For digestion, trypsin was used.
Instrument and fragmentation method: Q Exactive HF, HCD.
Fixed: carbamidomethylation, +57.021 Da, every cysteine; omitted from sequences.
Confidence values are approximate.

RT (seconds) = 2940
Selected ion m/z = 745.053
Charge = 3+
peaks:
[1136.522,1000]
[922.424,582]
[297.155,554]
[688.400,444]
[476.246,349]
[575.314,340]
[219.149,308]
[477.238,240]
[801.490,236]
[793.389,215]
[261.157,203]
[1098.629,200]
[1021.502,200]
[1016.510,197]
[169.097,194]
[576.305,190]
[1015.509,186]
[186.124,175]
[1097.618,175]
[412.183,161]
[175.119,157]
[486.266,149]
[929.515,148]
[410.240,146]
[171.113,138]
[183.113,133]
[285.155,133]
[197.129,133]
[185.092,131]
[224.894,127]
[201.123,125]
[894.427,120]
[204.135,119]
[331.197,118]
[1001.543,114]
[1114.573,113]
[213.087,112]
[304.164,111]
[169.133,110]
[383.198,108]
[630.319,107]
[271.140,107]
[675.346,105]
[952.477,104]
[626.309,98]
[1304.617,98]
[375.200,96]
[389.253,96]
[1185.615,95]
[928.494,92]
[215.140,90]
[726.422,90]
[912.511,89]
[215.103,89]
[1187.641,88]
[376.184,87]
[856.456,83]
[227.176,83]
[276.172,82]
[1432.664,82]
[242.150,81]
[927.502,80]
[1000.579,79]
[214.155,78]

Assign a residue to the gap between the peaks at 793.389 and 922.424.
The peaks are 129.035 apart, matching glutamate (E) with residue mass 129.043.

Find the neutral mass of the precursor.
2232.137 Da, calculated as (m/z − 1.00728) × 3.

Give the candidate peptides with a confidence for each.
TLRDSGYEVDPAQILVTNGGK
ID confidence: very strong
Competing matches: -

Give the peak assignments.
y2: 204.135
y3: 261.157
y4: 375.200
y5: 476.246
y6: 575.314
y7: 688.400
y8: 801.490
y10: 1000.579
y11: 1097.618
b2: 215.140
b3++: 186.124
b4: 486.266
b6: 630.319
b7: 793.389
b8: 922.424
b9: 1021.502
b10: 1136.522
b12: 1304.617
b13: 1432.664
b19++: 1015.509
y9-NH3: 912.511
b2-H2O: 197.129
a8: 894.427
internal-PA: 169.097
internal-VT-H2O: 183.113
internal-DP-CO: 185.092
internal-VT: 201.123
internal-DP: 213.087
internal-QI-CO: 214.155
internal-VD: 215.103
internal-IL: 227.176
internal-QI: 242.150
internal-PAQ: 297.155
internal-PAQI: 410.240
internal-DPAQ: 412.183
y11 M+1: 1098.629

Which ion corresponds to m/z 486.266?
m/z 486.266 is labelled b4, which refers to the first 4 residues (TLRD), charge 1+.

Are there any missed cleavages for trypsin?
The missed-cleavage count is 1, with no cut after R3.

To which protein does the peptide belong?
Aminotransferase (OGH68_21660, A0ABY6IA23), residues 90 to 110.

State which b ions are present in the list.
b2, b3, b4, b6, b7, b8, b9, b10, b12, b13 and b19.